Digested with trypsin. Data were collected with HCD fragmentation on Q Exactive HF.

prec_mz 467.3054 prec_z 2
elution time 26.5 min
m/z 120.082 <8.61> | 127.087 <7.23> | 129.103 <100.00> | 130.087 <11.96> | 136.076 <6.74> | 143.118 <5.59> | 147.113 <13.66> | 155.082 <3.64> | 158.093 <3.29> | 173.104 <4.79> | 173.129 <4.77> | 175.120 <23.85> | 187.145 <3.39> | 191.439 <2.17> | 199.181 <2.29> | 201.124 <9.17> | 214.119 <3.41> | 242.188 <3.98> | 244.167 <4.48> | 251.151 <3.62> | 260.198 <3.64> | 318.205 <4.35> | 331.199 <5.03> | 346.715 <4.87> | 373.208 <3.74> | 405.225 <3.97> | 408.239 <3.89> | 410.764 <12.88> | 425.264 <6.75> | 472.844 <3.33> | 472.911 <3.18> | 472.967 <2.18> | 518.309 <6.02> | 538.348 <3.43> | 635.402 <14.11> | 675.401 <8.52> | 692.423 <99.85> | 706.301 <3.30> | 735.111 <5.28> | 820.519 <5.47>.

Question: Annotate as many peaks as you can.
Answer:
175.120 → y1+
425.264 → y3+
538.348 → y4+
635.402 → y5+
318.205 → y5++
692.423 → y6+
346.715 → y6++
820.519 → y7+
410.764 → y7++
242.188 → b2+
158.093 → y1-NH3+
408.239 → y3-NH3+
675.401 → y6-NH3+
127.087 → internal GP-CO
155.082 → internal GP
251.151 → internal LH
405.225 → internal GPLH

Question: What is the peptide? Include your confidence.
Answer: IKGPLHIR [99%]

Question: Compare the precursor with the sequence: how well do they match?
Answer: Computed m/z 467.3033, giving +4.6 ppm error.

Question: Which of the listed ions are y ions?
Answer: y1, y3, y4, y5, y6 and y7.